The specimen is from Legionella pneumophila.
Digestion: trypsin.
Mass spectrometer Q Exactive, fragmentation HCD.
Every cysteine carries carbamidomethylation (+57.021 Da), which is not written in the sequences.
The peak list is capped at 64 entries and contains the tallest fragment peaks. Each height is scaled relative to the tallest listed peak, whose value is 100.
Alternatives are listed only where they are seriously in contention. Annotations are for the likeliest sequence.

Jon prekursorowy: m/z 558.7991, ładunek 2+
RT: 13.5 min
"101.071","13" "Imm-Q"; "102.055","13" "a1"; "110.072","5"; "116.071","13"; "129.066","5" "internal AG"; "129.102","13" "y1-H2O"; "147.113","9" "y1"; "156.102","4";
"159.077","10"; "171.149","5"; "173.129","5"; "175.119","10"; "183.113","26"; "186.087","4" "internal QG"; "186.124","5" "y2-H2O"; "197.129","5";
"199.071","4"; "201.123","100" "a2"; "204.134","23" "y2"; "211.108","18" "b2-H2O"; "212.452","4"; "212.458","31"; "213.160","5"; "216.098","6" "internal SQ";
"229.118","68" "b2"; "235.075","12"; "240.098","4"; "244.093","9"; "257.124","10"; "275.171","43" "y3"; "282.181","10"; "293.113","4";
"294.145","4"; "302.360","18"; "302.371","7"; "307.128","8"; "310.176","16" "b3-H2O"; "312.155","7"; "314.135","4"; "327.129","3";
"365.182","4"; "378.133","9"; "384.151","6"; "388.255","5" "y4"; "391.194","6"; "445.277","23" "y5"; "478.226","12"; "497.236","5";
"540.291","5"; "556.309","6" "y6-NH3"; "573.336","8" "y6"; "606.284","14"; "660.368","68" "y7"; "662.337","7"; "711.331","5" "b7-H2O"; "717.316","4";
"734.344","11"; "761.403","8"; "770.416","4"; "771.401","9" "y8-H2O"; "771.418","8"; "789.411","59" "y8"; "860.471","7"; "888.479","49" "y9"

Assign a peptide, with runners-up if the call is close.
{"EVVESQGIAGK": "99%"}

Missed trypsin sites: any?
None.